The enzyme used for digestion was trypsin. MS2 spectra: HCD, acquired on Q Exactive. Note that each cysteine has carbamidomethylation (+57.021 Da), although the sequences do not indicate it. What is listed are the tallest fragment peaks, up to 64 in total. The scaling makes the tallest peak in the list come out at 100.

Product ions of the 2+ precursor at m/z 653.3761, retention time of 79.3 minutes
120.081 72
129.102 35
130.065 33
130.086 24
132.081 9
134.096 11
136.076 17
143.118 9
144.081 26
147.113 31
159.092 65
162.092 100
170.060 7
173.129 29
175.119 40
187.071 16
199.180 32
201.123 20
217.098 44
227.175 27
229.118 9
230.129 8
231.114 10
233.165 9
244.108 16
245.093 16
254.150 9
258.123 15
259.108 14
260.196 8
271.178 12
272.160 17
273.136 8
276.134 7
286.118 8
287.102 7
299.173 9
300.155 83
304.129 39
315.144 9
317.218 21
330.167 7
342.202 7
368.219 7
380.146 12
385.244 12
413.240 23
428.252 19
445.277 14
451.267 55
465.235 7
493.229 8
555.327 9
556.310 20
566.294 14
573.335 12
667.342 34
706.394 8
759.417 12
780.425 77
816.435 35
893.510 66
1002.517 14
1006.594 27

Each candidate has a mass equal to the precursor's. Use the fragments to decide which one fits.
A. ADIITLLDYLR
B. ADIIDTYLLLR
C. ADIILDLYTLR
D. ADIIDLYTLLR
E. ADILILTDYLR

The answer is E.

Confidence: almost certain, 99%
Fragment ions: 300.155 (b3), 780.425 (y6), 893.510 (y7), 451.267 (y3), 175.119 (y1), 667.342 (y5), 1006.594 (y8), 413.240 (b4), 272.160 (a3), 136.076 (immonium Y), 187.071 (b2), 566.294 (y4), 271.178 (y2-NH3), 380.146 (internal-TDY), 385.244 (a4), 493.229 (internal-LTDY), 342.202 (internal-DIL), 330.167 (internal-LTD)